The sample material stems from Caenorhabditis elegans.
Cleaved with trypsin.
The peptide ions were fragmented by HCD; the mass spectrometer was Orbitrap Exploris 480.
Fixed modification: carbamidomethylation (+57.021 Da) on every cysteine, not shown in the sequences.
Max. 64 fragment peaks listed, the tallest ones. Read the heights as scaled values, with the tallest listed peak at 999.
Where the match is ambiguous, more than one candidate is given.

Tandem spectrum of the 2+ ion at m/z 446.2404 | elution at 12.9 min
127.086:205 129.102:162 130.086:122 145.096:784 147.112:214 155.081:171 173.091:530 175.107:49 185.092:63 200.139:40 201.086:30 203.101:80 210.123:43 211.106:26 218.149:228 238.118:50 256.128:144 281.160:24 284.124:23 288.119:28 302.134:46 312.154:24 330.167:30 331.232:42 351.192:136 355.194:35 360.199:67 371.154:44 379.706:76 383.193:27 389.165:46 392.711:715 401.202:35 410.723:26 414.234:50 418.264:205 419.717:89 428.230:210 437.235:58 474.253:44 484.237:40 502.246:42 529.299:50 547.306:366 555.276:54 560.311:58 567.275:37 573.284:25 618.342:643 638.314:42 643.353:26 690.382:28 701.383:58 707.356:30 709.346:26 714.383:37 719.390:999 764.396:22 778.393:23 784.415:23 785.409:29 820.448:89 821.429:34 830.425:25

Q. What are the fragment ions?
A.
719.390  y7
145.096  a2
618.342  y6
173.091  b2
547.306  y5
218.149  y2
147.112  y1
418.264  y4
155.081  b2-H2O
129.102  y1-H2O
256.128  b3-H2O
351.192  y7-H2O 2+
130.086  y1-NH3
203.101  int. TT
360.199  y7 2+
185.092  int. TT-H2O
437.235  precursor-H2O 2+
701.383  y7-H2O
529.299  y5-H2O
175.107  int. TT-CO
302.134  int. TAE
389.165  int. TAES
331.232  y3
200.139  y2-H2O
401.202  int. AESL
201.086  int. AE
330.167  int. ESL
288.119  int. AES
410.723  y8 2+
312.154  int. ESL-H2O
284.124  int. TAE-H2O

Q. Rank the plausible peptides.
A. ATTAESLAK (confidence 90%)

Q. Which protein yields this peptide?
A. 3-ketoacyl-CoA thiolase, mitochondrial (acaa-2, O45552), residues 224 to 232.

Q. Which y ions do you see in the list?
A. y1, y2, y3, y4, y5, y6, y7 and y8.